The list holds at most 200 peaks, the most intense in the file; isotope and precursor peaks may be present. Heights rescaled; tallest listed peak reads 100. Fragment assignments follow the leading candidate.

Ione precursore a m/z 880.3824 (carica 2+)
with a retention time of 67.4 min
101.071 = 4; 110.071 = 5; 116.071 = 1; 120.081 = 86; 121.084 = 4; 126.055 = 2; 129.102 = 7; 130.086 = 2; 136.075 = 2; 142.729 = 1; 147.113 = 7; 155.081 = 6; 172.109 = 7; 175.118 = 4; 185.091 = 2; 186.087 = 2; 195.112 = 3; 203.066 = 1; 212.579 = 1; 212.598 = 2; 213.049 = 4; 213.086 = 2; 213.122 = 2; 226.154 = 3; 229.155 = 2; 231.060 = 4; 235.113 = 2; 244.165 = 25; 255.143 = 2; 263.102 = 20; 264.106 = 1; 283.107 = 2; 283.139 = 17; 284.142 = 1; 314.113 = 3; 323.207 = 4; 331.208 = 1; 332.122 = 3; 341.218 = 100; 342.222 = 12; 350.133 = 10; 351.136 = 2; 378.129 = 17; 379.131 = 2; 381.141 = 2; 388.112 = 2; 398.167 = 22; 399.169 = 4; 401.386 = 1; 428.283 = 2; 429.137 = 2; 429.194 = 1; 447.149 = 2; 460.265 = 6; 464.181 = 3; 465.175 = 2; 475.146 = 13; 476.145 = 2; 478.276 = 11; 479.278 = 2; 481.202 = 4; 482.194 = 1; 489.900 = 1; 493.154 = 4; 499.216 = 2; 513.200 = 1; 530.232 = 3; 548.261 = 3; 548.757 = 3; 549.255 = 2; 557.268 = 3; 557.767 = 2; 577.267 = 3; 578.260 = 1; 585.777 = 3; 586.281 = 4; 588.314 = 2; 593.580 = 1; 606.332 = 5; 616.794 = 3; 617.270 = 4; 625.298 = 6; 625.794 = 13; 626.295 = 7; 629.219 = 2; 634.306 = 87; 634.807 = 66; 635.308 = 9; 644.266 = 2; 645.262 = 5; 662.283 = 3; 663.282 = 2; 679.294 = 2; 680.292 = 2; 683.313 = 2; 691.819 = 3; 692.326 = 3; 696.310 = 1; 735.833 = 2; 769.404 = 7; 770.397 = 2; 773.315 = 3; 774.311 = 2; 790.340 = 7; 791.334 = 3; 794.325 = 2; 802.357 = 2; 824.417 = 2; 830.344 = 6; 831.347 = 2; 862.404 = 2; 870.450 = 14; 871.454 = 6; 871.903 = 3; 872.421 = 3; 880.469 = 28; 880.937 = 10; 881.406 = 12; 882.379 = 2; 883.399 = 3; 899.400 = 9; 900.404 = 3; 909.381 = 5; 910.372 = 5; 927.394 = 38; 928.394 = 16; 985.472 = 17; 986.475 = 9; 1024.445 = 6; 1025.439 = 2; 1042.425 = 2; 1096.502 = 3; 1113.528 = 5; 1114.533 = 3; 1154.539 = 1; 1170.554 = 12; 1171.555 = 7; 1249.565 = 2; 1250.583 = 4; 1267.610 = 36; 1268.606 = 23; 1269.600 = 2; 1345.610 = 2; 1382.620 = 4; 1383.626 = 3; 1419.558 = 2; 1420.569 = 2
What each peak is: 147.113 y1 +K, 244.165 y2 +P, 341.218 y3 +P, 478.276 y4 +H, 606.332 y5 +Q, 769.404 y6 +Y, 870.450 y7 +T, 985.472 y8 +D, 1113.528 y9 +Q, 557.268 y9^2, 1170.554 y10 +G, 585.777 y10^2, 1267.610 y11 +P, 634.306 y11^2, 1382.620 y12 +D, 691.819 y12^2, 231.060 b2 +[Formyl]-SD, 378.129 b3 +F, 493.154 b4 +D, 1419.558 b12, 129.102 y1-H2O, 130.086 y1-NH3, 226.154 y2-H2O, 323.207 y3-H2O, 460.265 y4-H2O, 1096.502 y9-NH3, 548.261 y9-H2O^2, 548.757 y9-NH3^2, 577.267 y10-NH3^2, 1250.583 y11-NH3, 625.298 y11-H2O^2, 625.794 y11-NH3^2, 683.313 y12-NH3^2, 213.049 b2-H2O, 475.146 b4-H2O, 629.219 b6-H2O, 203.066 a2, 350.133 a3, 155.081 int PG, 185.091 int DP-CO, 186.087 int GQ, 195.112 int PP, 213.086 int DP, 263.102 int DF, 283.139 int PGQ, 398.167 int DPGQ, 499.216 int PGQDT, 530.232 int TYQH, 101.071 imm(Q), 110.071 imm(H), 120.081 imm(F), 136.075 imm(Y), 121.084 imm(F) iso1, 264.106 int DF iso1, 284.142 int PGQ iso1, 342.222 y3 iso1, 351.136 a3 iso1, 379.131 b3 iso1, 399.169 int DPGQ iso1, 476.145 b4-H2O iso1, 479.278 y4 iso1, 549.255 y9-NH3^2 iso1, 557.767 y9^2 iso1, 586.281 y10^2 iso1, 626.295 y11-NH3^2 iso1, 634.807 y11^2 iso1, 635.308 y11^2 iso2, 692.326 y12^2 iso1, 871.454 y7 iso1, 986.475 y8 iso1, 1114.533 y9 iso1, 1171.555 y10 iso1, 1268.606 y11 iso1, 1269.600 y11 iso2, 1383.626 y12 iso1, 1420.569 b12 iso1
Proposed peptide: [Formyl]-SDFDPGQDTYQHPPK
Match confidence: likely
Close rivals: S[Formyl]DFDPGQDTYQHPPK, long shot
Localization is not certain.
Observed mass: 1758.750 Da

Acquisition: Sample from Mus musculus. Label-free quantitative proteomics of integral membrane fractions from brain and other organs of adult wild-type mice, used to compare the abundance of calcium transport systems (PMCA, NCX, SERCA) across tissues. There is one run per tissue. Recorded for this sample: genotype: wild type; material: skeletal muscle; extract: integral membrane fraction (carbonate-extracted); time: adult. The protein sample was treated with trypsin for digestion.